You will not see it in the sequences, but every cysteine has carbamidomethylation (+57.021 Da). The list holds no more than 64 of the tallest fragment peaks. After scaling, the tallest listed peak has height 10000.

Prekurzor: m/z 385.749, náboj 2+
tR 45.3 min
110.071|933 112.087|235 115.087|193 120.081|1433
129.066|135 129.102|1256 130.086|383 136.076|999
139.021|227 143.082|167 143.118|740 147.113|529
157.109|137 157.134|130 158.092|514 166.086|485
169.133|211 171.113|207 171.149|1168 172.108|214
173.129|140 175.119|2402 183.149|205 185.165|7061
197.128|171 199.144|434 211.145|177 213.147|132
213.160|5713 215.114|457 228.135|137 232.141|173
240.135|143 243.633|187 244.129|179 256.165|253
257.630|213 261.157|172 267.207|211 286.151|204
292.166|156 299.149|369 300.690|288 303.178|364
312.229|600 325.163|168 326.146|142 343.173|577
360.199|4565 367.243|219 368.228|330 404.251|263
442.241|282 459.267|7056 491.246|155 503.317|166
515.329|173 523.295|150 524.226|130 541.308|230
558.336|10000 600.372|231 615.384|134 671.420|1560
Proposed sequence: VLVVGAGR [confident, 99%]
Molecular formula: C34H63N11O9
Calculated mass: 769.4810 Da
Matched intensity: 77%
Bond coverage: 7 of 7
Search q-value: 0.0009
Measured neutral mass: 769.483 Da
Order taken from the database: none
What each peak is:
110.071|933 [none] 112.087|235 [imm R-NH3] 115.087|193 [none] 120.081|1433 [none]
129.066|135 [internal GA] 129.102|1256 [none] 130.086|383 [none] 136.076|999 [none]
139.021|227 [none] 143.082|167 [none] 143.118|740 [none] 147.113|529 [none]
157.109|137 [y1-H2O] 157.134|130 [none] 158.092|514 [y1-NH3] 166.086|485 [none]
169.133|211 [none] 171.113|207 [none] 171.149|1168 [internal VV-CO] 172.108|214 [none]
173.129|140 [none] 175.119|2402 [y1] 183.149|205 [none] 185.165|7061 [a2]
197.128|171 [none] 199.144|434 [internal VV] 211.145|177 [none] 213.147|132 [none]
213.160|5713 [b2] 215.114|457 [y2-NH3] 228.135|137 [internal VGA] 232.141|173 [y2]
240.135|143 [none] 243.633|187 [none] 244.129|179 [none] 256.165|253 [internal VVG]
257.630|213 [none] 261.157|172 [none] 267.207|211 [none] 286.151|204 [y3-NH3]
292.166|156 [none] 299.149|369 [none] 300.690|288 [none] 303.178|364 [y3]
312.229|600 [b3] 325.163|168 [none] 326.146|142 [none] 343.173|577 [y4-NH3]
360.199|4565 [y4] 367.243|219 [none] 368.228|330 [none] 404.251|263 [none]
442.241|282 [y5-NH3] 459.267|7056 [y5] 491.246|155 [none] 503.317|166 [none]
515.329|173 [none] 523.295|150 [none] 524.226|130 [none] 541.308|230 [y6-NH3]
558.336|10000 [y6] 600.372|231 [none] 615.384|134 [none] 671.420|1560 [y7]

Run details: Digestion of the proteins employed trypsin. Mass spectrometer Orbitrap Exploris 480, fragmentation HCD.